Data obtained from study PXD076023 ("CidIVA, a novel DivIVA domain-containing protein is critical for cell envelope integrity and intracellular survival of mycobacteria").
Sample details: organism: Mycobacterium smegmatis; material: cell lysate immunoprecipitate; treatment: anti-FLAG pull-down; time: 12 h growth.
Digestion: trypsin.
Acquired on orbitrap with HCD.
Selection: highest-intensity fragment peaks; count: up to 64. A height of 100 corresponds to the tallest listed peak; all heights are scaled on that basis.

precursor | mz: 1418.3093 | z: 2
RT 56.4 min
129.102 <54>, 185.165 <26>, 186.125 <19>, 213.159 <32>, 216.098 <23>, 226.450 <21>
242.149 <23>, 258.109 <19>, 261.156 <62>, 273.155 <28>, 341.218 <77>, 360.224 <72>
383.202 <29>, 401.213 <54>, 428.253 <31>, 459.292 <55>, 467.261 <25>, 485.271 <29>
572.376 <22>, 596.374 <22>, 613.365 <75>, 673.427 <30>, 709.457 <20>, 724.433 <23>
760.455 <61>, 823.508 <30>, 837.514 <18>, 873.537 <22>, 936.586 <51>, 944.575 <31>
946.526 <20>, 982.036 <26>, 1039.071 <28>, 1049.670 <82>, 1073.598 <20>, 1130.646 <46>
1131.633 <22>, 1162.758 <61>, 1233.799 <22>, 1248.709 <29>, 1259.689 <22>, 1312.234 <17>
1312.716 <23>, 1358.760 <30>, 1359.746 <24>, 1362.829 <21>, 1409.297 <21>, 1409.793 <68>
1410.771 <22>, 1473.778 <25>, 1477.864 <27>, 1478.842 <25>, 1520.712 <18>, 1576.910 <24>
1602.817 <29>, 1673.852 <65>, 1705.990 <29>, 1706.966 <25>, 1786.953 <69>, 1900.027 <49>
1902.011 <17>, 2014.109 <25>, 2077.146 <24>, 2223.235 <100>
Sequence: VIQSGKPLLIIAEDVEGEALSTLVVNK
Reliability: almost certain, 99%
Lower-ranked matches: none in contention
Modifications: none | Calculated monoisotopic mass: 2834.6005 Da | Mass error: +1.3 ppm | Backbone bonds with an ion: 22 of 26 | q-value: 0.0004 | Precursor neutral mass: 2834.604 Da | Order not fixed by the main ion series: V1-I2, P7-L8, G17-E18, N26-K27
Explained peaks: 2223.235 = y21 | 1049.670 = b10 | 341.218 = b3 | 613.365 = b6 | 360.224 = y3 | 1786.953 = y17 | 1409.793 = precursor-NH3 2+ | 1673.852 = y16 | 261.156 = y2 | 760.455 = y7 | 1162.758 = b11 | 459.292 = y4 | 129.102 = y1-H2O | 401.213 = internal-QSGK | 936.586 = b9 | 1900.027 = y18 | 1130.646 = y11 | 213.159 = b2 | 428.253 = b4 | 944.575 = y9 | 673.427 = y6 | 1358.760 = y13 | 823.508 = b8 | 1602.817 = y15 | 1705.990 = b16 | 485.271 = b5 | 273.155 = internal-SGK | 1477.864 = b14 | 982.036 = b19 2+ | 185.165 = a2 | 467.261 = b5-H2O | 1473.778 = y14 | 1359.746 = y26-H2O 2+ | 1576.910 = b15 | 216.098 = internal-QS | 242.149 = internal-IQ | 572.376 = y5 | 1259.689 = y12 | 873.537 = y8 | 1233.799 = b12 | 1362.829 = b13 | 1409.297 = precursor-H2O 2+ | 1073.598 = b21-NH3 2+ | 946.526 = b18 2+ | 258.109 = internal-GEA | 186.125 = internal-GK | 1312.234 = y25 2+